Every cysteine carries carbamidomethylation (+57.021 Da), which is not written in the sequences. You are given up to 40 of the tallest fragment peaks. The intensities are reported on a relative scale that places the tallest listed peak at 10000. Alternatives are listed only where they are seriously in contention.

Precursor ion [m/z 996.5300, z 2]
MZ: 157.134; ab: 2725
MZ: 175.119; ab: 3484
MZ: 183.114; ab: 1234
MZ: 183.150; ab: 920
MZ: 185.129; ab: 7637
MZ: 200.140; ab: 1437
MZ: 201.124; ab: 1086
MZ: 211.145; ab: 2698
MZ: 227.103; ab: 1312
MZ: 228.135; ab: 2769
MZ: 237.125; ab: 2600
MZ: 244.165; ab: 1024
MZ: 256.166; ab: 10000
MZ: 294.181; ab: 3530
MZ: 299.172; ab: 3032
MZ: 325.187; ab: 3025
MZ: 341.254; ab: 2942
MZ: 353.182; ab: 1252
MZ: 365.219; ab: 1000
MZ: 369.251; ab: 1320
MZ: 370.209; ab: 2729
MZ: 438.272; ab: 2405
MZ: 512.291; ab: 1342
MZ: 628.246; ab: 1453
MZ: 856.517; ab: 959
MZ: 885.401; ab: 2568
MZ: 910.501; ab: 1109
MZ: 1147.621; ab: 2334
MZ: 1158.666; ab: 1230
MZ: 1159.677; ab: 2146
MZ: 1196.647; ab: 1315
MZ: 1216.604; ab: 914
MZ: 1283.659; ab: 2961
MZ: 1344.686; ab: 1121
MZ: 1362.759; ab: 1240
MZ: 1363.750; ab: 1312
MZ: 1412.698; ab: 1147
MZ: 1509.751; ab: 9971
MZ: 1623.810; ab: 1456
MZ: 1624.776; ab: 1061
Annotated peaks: 157.13 a2; 185.13 b2; 200.14 internal AK; 227.10 internal PE; 228.14 internal LN; 256.17 b3; 294.18 y2; 299.17 internal ALN; 325.19 internal LNP; 341.25 a4; 365.22 y3; 369.25 b4; 370.21 internal AALN; 512.29 y4; 910.50 y8; 1196.65 y11; 1283.66 y12; 1412.70 y13; 1509.75 y14; 1623.81 y15
Likeliest peptide: LAALNPESNTAGLDIFAKF, 0.99
PTMs: none
Theoretical neutral mass: 1991.0364 Da
Source protein: Chloride intracellular channel protein 1 (CLIC1, O00299)
Species: Homo sapiens
Observed mass: 1991.045 Da

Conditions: Species: Homo sapiens. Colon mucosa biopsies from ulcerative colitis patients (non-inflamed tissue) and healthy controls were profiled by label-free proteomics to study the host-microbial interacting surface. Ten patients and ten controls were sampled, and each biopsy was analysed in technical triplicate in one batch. Conditions of this sample: material: colon mucosa biopsy (sigmoid); clinical group: ulcerative colitis (non-inflamed tissue); method: nanoLC C18, Q Exactive Plus, positive DDA, label-free. The spectra were recorded with HCD fragmentation.